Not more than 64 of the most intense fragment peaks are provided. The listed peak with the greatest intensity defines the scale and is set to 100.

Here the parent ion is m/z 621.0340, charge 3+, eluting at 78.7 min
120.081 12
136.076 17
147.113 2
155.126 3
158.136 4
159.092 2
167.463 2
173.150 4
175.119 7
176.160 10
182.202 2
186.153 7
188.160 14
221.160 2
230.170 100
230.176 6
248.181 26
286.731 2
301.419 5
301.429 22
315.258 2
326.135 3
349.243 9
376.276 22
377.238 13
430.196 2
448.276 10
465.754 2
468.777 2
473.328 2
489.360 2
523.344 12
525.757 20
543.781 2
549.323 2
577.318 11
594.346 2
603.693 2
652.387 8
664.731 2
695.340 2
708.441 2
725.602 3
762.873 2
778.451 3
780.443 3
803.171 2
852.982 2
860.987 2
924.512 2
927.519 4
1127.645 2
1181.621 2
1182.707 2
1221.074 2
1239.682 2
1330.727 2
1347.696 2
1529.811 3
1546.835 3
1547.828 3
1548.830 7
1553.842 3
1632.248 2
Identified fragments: 376.276: y1 | 523.344: y2 | 652.387: y3 | 780.443: y4 | 927.519: y5 | 377.238: b1 | 448.276: b2 | 577.318: b3 | 349.243: a1 | 549.323: a3 | 120.081: immonium F | 230.170: tag ion
Hits:
#1 (tmt)-FAEK(tmt)FQEFK(tmt) 99%
Elemental formula: C81[13C]12H140N15[15N]3O21
Precursor error: +2.6 ppm

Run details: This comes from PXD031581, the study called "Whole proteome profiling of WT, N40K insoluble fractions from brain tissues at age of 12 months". The specimen is from Mus musculus. Conditions of this sample: run type: fraction series; material: hippocampus; time: 12 months of age; extract: RIPA-insoluble fraction (8 M urea, 2% SDS); tmt mix: wild type and N40K transgenic; fraction: 29. Protein cleavage by trypsin. Instrument: Q Exactive HF, HCD.